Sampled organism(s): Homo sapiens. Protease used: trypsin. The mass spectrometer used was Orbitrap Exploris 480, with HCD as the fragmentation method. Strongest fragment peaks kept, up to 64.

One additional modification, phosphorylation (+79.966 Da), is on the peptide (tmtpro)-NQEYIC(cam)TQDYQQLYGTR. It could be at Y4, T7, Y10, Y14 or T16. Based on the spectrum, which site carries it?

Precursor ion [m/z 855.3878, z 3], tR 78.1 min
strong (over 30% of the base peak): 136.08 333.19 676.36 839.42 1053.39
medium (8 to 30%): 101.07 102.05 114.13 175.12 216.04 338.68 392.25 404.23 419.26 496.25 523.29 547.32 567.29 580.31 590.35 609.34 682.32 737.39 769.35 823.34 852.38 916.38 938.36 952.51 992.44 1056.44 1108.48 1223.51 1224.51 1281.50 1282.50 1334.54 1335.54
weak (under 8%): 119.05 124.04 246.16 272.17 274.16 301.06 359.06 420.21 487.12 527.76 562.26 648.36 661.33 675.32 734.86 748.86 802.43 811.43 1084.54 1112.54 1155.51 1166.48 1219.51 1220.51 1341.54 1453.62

Putting the modification on Y10 matches y8 at 1108.48 and y9 at 1223.51; putting it on T7 does not. Ion evidence (y4 at 496.25, y5 at 609.34 and y6 at 737.39) fits Y10, not Y14. The signal assigned to b4 at 839.42, b5 at 952.51 and y9 at 1223.51 is compatible with Y10 and not with Y4. The site is Y10, and the peptide is written (tmtpro)-NQEYIC(cam)TQDY(ph)QQLYGTR.

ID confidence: 99%
Peak assignments: imm. Q 101.07, imm. E 102.05, imm. Y 136.08, y1 175.12, imm. Y(ph) 216.04, y3 333.19, int. DY(ph) 359.06, b1 419.26, int. QDY(ph) 487.12, y4 496.25, b2 547.32, y5 609.34, a3 648.36, b3 676.36, y6 737.39, a4 811.43, b4 839.42, b5 952.51, a6 1084.54, y8 1108.48, b6 1112.54, y9 1223.51, y9 iso1 1224.51, y10-17 1334.54, y10-17 iso1 1335.54